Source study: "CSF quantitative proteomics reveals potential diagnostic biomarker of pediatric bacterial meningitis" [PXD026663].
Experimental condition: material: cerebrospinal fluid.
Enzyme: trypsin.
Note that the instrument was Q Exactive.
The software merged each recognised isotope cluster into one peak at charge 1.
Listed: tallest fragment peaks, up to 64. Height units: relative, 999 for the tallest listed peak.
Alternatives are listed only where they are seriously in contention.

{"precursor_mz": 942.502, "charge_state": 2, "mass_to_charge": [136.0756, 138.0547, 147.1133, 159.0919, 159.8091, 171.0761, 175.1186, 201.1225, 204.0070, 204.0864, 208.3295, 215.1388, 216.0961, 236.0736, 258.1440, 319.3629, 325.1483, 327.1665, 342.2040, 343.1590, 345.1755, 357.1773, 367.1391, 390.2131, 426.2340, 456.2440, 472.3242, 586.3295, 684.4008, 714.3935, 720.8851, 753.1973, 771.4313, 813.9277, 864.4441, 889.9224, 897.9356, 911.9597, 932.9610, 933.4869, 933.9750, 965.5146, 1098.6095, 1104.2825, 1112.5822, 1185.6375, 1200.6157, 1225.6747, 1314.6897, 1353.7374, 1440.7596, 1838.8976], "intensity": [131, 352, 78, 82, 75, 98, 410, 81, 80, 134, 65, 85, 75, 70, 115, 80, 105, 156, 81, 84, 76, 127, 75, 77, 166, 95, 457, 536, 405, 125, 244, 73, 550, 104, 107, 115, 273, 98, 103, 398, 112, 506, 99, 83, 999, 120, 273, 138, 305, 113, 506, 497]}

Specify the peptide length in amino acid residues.
Residue count: 17.

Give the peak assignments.
175.1186 is y1; 201.1225 is int. VT; 216.0961 is int. SQ; 258.1440 is b3; 327.1665 is b4-H2O; 345.1755 is b4; 426.2340 is b5-H2O; 472.3242 is y4; 684.4008 is y6; 720.8851 is y12++; 771.4313 is y7; 813.9277 is y14++; 864.4441 is y15++; 933.4869 is p-H2O++; 933.9750 is p-NH3++; 965.5146 is y8; 1112.5822 is y9; 1200.6157 is b11; 1225.6747 is y10; 1353.7374 is y11; 1440.7596 is y12

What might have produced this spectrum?
GVTSVSQIFH[Carbamidomethyl]SPDLAIR 0.90

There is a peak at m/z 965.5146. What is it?
m/z 965.5146 is assigned as y8, that is, the last 8 residues (HSPDLAIR), charge 1+.

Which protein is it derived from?
Plasma protease C1 inhibitor (SERPING1, P05155), residues 217 to 233.